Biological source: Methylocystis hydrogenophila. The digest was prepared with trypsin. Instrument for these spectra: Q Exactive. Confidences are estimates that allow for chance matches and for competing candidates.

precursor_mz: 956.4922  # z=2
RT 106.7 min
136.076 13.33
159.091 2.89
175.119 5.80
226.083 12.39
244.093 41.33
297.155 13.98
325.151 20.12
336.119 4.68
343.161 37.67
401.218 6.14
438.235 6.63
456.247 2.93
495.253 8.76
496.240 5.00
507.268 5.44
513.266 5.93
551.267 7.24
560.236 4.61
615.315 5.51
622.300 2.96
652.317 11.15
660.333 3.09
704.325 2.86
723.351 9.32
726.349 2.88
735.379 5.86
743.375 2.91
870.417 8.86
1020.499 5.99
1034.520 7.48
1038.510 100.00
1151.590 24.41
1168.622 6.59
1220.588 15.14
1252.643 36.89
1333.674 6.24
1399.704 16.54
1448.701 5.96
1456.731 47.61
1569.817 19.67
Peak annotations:
226.083: b2-H2O
244.093: b2
325.151: b3-H2O
343.161: b3
438.235: b4-H2O
456.247: b4
495.253: b5-H2O
496.240: b5-NH3
513.266: b5
551.267: y5
652.317: y6
660.333: b6
723.351: y7
743.375: b7-H2O
870.417: y8
1020.499: y10-H2O
1038.510: y10
1151.590: y11
1252.643: y12
1399.704: y13
1456.731: y14
1569.817: y15
ID: ENVLGFTLPAFATSESTK, probability 0.99
Modified residues: none
Monoisotopic mass: 1910.9626 Da
Bonds covered: 11 of 17
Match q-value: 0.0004
Observed mass: 1910.970 Da